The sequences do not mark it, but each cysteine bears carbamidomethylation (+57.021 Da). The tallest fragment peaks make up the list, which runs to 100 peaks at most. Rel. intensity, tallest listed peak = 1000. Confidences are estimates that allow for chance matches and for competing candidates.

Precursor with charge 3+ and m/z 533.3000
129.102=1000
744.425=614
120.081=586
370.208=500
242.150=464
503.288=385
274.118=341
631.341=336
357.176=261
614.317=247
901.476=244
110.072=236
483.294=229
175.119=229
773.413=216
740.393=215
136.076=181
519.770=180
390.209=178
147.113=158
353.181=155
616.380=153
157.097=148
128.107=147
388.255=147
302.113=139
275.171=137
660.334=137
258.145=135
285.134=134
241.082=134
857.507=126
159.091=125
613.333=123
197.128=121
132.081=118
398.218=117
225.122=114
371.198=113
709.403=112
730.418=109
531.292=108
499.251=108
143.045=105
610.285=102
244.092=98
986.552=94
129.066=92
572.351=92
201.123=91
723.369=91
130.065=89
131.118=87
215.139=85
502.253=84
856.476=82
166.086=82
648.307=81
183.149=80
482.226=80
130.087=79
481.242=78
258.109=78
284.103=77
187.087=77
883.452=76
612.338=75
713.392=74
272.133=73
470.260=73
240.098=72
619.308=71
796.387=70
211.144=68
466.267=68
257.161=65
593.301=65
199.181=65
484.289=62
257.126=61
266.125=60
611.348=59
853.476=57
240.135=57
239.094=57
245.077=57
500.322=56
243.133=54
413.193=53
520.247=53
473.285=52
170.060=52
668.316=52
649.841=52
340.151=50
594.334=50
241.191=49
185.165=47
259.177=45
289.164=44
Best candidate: IQQLQEILQDLQK as its M+1 isotope
Match probability: 90%
Monoisotopic mass: 1595.8883 Da; Intensity explained: 41%; Cleavages seen: 10 of 12; Protein: Ankycorbin (RAI14, Q9P0K7); Protein's organism: Homo sapiens; Residues the ladder does not order: I1-Q2, Q9-D10
Peak annotations:
- y1, 147.11
- y2, 275.17
- y3, 388.26
- y5, 631.34
- y6, 744.43
- y7, 857.51
- y8, 986.55
- b2, 242.15
- b3, 370.21
- b4, 483.29
- b5, 611.35
- b6, 740.39
- b7, 853.48
- y1-H2O, 129.10
- y1-NH3, 130.09
- y2-H2O, 257.16
- y2-NH3, 258.15
- y5-H2O, 613.33
- y5-NH3, 614.32
- b2-NH3, 225.12
- b3-NH3, 353.18
- b4-NH3, 466.27
- b6-NH3, 723.37
- int. LQD, 357.18
- int. ILQD, 470.26
- int. QLQE, 499.25

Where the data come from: Source species: Homo sapiens. Enzyme: trypsin. Fragmentation used: HCD.